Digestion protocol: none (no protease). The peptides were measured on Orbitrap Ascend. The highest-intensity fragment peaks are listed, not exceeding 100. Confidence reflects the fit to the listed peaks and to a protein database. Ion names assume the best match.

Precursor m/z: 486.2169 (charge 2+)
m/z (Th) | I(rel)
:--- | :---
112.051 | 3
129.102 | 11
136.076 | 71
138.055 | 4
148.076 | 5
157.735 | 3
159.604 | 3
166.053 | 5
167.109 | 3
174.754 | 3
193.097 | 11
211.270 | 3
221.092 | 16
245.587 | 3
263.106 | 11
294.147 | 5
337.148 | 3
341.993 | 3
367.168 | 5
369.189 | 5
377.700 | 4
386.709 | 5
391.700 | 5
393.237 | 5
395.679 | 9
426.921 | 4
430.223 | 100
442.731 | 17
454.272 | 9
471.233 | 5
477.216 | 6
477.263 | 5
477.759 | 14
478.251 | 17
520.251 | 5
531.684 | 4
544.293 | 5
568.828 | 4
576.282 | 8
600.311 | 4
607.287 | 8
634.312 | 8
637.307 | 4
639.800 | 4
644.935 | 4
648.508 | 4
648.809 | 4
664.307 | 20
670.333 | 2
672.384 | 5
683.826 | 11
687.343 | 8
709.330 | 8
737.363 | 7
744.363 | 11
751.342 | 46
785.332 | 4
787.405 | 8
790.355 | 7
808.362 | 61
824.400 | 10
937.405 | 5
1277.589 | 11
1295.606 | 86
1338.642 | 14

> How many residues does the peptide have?
9 residues.

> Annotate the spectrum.
166.053 y1 +M[+15.9949], 263.106 y2 +P, 520.251 y4 +RT, 607.287 y5 +S, 664.307 y6 +G, 751.342 y7 +S, 808.362 y8 +G, 221.092 b2 +YG, 709.330 b7, 600.311 y6-CH4SO, 687.343 y7-CH4SO, 367.168 y7-H2O^2, 744.363 y8-CH4SO, 790.355 y8-H2O, 395.679 y8-H2O^2, 193.097 a2, 477.216 precursor-H2O^2, 136.076 imm. Y

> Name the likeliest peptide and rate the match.
YGSGSRTPM[+15.9949], probability 0.99